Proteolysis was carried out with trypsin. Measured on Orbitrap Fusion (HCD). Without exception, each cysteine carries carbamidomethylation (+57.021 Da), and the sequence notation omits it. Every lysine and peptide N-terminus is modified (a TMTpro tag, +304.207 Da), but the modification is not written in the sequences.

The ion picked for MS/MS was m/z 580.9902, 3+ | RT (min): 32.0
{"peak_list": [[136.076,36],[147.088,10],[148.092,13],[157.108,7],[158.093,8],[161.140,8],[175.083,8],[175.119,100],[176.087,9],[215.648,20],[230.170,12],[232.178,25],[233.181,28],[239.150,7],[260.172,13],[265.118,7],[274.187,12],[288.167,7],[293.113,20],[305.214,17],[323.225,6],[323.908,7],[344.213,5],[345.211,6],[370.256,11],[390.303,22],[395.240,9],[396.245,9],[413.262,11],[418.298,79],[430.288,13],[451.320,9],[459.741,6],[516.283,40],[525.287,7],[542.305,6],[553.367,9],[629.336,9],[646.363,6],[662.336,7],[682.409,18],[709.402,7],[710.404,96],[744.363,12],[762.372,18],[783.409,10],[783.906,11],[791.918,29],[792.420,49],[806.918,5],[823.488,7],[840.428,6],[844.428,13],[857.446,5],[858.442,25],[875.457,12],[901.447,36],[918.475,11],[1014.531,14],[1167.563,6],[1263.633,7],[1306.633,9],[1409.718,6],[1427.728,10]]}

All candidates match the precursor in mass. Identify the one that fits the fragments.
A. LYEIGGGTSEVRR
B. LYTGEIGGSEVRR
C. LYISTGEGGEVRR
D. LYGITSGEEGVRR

A

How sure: 0.99
Fragment matches: 175.119 y(1) | 710.404 b(3) | 418.298 b(1) | 516.283 y(10)^2 | 136.076 imm(Y) | 901.447 y(9)-NH3 | 390.303 a(1) | 215.648 y(3)^2 | 293.113 int YE | 682.409 a(3) | 305.214 tag ion | 1014.531 y(10)-NH3 | 430.288 y(3) | 844.428 y(8)-NH3 | 413.262 y(3)-NH3 | 918.475 y(9) | 629.336 y(5)-NH3 | 1306.633 y(12)-NH3 | 553.367 a(2) | 158.093 y(1)-NH3 | 157.108 y(1)-H2O | 662.336 y(12)^2 | 823.488 b(4) | 265.118 int YE-CO | 459.741 y(9)^2 | 646.363 y(5) | 542.305 y(4)-NH3